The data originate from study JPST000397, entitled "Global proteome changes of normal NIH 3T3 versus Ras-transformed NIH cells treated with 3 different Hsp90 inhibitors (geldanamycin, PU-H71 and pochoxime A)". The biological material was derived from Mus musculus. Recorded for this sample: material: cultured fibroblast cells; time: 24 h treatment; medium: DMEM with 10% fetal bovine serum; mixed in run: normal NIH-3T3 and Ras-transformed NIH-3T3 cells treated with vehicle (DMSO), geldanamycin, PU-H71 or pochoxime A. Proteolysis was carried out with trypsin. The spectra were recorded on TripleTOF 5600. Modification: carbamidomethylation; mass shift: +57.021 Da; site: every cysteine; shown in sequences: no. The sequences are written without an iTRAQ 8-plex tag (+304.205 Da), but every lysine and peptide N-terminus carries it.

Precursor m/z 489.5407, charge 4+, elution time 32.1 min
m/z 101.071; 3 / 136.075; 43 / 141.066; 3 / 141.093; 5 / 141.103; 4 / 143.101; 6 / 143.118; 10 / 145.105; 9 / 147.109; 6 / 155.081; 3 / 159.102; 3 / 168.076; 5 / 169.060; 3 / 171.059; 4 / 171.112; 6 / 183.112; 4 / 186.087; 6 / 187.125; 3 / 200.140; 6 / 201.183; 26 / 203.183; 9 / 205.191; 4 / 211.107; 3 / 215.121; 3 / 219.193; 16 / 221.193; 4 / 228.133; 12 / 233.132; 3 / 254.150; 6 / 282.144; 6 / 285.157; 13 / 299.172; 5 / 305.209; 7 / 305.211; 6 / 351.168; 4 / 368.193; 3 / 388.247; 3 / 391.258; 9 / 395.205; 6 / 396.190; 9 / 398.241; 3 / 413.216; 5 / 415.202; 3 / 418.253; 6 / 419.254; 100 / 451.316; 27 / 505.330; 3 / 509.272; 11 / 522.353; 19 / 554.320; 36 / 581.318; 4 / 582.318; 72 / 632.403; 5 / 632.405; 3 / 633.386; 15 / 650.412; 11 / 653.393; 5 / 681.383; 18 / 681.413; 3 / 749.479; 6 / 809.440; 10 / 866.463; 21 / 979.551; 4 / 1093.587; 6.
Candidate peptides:
* NYVQGINLVQAK (prob. 0.99)
PTMs: only the fixed ones; Chemical formula: C74[13C]14H147N23[15N]2O24; Precursor mass error: -6.3 ppm; Protein's organism: Mus musculus; Neutral mass: 1954.134 Da
Peaks accounted for: {"y_1": 451.316, "y_2": 522.353, "y_3": 650.412, "y_4": 749.479, "b_1": 419.254, "b_2": 582.318, "b_3": 681.383, "b_4": 809.440, "b_5": 866.463, "b_6": 979.551, "b_7": 1093.587, "y_2-NH3": 505.330, "y_3-H2O": 632.403, "y_3-NH3": 633.386, "a_1": 391.258, "a_2": 554.320, "a_3": 653.393, "GI-CO internal": 143.118, "GI internal": 171.112, "QG internal": 186.087, "VQ-CO internal": 200.140, "VQ internal": 228.133, "VQG internal": 285.157, "QGI internal": 299.172, "VQGI internal": 398.241, "QGIN internal": 413.216, "immonium Q": 101.071, "immonium Y": 136.075, "whole tag": 305.211}